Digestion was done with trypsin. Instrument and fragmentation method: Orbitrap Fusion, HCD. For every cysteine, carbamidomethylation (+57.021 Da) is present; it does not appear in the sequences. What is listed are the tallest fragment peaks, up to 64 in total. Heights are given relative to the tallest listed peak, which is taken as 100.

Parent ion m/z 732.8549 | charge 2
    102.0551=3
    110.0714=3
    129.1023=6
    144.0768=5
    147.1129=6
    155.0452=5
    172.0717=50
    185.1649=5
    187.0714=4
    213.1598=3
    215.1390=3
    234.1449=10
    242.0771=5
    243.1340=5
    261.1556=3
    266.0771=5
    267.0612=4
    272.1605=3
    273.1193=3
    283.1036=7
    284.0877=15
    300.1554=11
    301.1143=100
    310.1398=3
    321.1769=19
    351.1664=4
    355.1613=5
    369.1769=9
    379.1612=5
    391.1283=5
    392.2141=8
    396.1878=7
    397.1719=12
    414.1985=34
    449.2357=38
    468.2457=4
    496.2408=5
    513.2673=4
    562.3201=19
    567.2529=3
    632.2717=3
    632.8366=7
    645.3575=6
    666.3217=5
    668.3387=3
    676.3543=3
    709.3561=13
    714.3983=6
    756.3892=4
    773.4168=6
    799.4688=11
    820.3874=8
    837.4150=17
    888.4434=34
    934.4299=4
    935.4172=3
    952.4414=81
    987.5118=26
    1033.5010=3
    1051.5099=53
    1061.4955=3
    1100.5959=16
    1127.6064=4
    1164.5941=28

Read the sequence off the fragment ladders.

For the precursor at m/z 732.8549 in charge state 2+, the neutral mass is 1463.695 Da.

y series from the C-terminal end, starting value H2O + H+ (19.018):
y1 147.1129: +128.0951 = K
y2 234.1449: +87.0320 = S
y3 321.1769: +87.0320 = S
y4 392.2141: +71.0372 = A
y5 449.2357: +57.0216 = G
y6 562.3201: +113.0844 = L/I
y7 709.3561: +147.0360 = M(+15.99)
y8 837.4150: +128.0589 = Q
y9 952.4414: +115.0264 = D
y10 1051.5099: +99.0685 = V
y11 1164.5941: +113.0842 = L/I
From: last y ion; to: whole peptide (MH+); difference: 300.11 = maybe H + Y, or N + W; order not shown

b ions read from the N-terminal end; the starting point is a proton (1.007):
b2 172.0717: +171.0644 = maybe G + N; order not shown
b3 301.1143: +129.0426 = E
b4 414.1985: +113.0842 = L/I
b5 513.2673: +99.0688 = V

These singly charged ions give only part of the sequence: [171.0644]ELVDQM[+15.9949]LGASSK. L is written for L/I.

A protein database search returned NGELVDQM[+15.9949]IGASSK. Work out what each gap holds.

171.0644: NG, 171.064 by calculation
Total: 1463.693 Da calculated, 1463.695 Da from the precursor.

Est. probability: 99%
Peaks accounted for: 147.1129 y1 +K; 234.1449 y2 +S; 321.1769 y3 +S; 392.2141 y4 +A; 449.2357 y5 +G; 562.3201 y6 +I; 709.3561 y7 +M[+15.9949]; 837.4150 y8 +Q; 952.4414 y9 +D; 1051.5099 y10 +V; 1164.5941 y11 +L; 172.0717 b2 +NG; 301.1143 b3 +E; 414.1985 b4 +L; 513.2673 b5 +V; 129.1023 y1-H2O; 645.3575 y7-CH4SO; 773.4168 y8-CH4SO; 820.3874 y8-NH3; 888.4434 y9-CH4SO; 934.4299 y9-H2O; 935.4172 y9-NH3; 987.5118 y10-CH4SO; 1033.5010 y10-H2O; 1100.5959 y11-CH4SO; 155.0452 b2-NH3; 283.1036 b3-H2O; 284.0877 b3-NH3; 396.1878 b4-H2O; 397.1719 b4-NH3; 496.2408 b5-NH3; 144.0768 a2; 273.1193 a3; 185.1649 int(LV-CO); 187.0714 int(GE); 213.1598 int(LV); 215.1390 int(EL-CO); 243.1340 int(EL); 300.1554 int(GEL); 391.1283 int(DQM[+15.9949]); 102.0551 imm. E